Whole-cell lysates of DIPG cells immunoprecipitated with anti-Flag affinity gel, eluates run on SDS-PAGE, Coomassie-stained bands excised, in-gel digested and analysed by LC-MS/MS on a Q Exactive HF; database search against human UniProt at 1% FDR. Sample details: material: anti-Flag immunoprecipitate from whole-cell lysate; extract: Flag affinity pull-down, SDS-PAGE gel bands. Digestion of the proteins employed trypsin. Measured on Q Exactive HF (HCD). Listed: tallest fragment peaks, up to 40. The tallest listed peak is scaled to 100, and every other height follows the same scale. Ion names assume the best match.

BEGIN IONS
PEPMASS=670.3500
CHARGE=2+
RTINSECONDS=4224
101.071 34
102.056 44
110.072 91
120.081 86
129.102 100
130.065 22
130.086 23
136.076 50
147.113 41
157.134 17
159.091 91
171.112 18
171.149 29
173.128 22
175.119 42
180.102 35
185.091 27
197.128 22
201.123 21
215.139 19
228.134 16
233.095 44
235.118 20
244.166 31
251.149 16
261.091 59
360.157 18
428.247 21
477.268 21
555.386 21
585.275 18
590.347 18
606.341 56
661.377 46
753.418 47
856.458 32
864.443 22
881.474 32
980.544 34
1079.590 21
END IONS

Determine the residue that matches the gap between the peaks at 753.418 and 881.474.
gap=128.056; residue=glutamine (Q); residue mass=128.059

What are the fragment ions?
147.113: y1+ +K, 477.268: y5+, 590.347: y6+ +I, 753.418: y7+ +Y, 881.474: y8+ +Q, 980.544: y9+ +V, 261.091: b2+ +EM, 360.157: b3+ +V, 129.102: y1-H2O+, 130.086: y1-NH3+, 201.123: y2-NH3+, 864.443: y8-NH3+, 102.056: a1+, 233.095: a2+, 101.071: immonium Q, 136.076: immonium Y

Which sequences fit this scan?
EMVVQYISATAK
Match confidence: 98%
Not ruled out: n/a